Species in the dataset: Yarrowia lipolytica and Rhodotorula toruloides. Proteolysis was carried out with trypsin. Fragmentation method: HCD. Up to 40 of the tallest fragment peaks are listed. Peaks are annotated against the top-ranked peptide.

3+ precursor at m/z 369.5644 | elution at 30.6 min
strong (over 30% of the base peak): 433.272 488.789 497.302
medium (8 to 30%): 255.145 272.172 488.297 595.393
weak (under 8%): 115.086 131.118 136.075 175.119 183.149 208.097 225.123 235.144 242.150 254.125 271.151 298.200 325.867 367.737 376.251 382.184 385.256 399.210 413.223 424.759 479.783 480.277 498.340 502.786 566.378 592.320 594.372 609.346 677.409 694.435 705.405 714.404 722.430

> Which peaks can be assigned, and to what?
[(175.12, "y(1)"), (272.17, "y(2)"), (385.26, "y(3)"), (498.34, "y(4)"), (595.39, "y(5)"), (298.20, "y(5)^2"), (376.25, "y(6)^2"), (433.27, "y(7)^2"), (497.30, "y(8)^2"), (242.15, "b(2)"), (609.35, "b(5)"), (722.43, "b(6)"), (255.15, "y(2)-17"), (367.74, "y(6)-17^2"), (424.76, "y(7)-17^2"), (488.79, "y(8)-17^2"), (225.12, "b(2)-17"), (592.32, "b(5)-17"), (705.41, "b(6)-17"), (694.44, "a(6)"), (271.15, "int NR"), (399.21, "int QNR")]

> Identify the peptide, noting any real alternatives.
LQNRPIIPR, probability 99%

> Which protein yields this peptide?
Nucleolar GTP-binding protein (Rt10032_c07g3229, A0A511KFS3, Rhodotorula toruloides), residues 500 to 508; it is shared, with other genes numbering 3.